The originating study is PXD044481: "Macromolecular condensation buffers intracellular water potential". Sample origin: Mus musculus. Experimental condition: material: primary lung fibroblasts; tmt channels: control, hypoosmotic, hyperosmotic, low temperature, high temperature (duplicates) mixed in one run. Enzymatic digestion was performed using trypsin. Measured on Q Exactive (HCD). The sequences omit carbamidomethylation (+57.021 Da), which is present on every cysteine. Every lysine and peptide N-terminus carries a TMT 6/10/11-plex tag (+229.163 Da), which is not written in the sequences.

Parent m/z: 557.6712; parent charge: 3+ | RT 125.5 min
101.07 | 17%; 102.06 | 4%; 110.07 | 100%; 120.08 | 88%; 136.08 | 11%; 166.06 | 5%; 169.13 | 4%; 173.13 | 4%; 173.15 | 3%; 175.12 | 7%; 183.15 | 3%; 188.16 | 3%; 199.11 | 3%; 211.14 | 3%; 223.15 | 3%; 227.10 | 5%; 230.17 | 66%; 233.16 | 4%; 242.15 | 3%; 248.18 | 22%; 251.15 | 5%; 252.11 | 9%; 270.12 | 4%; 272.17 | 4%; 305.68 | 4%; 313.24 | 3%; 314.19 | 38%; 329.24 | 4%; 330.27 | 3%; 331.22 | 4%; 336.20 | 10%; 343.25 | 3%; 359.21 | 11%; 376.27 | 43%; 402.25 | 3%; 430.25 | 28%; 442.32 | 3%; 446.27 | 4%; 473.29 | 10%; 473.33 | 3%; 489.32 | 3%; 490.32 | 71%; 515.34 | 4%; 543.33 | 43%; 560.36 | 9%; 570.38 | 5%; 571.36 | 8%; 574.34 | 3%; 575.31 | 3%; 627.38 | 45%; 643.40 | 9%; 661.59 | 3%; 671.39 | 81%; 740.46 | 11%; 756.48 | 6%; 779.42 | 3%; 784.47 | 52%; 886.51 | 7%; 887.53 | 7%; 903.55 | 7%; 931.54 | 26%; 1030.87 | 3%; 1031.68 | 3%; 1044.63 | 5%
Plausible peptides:
  EALQLFIHNK [0.99]
PTMs: only the fixed ones; Cleavages seen: 9 of 9; Source protein: Procollagen-lysine,2-oxoglutarate 5-dioxygenase 2 (Plod2, Q9R0B9); Position in protein: 326-335; Taxon: Mus musculus; Order not fixed by the main ion series: none
Annotation:
  376.27 y1 +K
  490.32 y2 +N
  627.38 y3 +H
  314.19 y3++
  740.46 y4 +I
  887.53 y5 +F
  359.21 b1 +E
  430.25 b2 +A
  543.33 b3 +L
  671.39 b4 +Q
  784.47 b5 +L
  931.54 b6 +F
  1044.63 b7 +I
  473.29 y2-NH3
  305.68 y3-NH3++
  331.22 a1
  402.25 a2
  515.34 a3
  643.40 a4
  756.48 a5
  903.55 a6
  223.15 internal-IH-CO
  242.15 internal-LQ
  251.15 internal-IH
  252.11 internal-HN
  101.07 Imm-Q
  102.06 Imm-E
  110.07 Imm-H
  120.08 Imm-F
  230.17 whole tag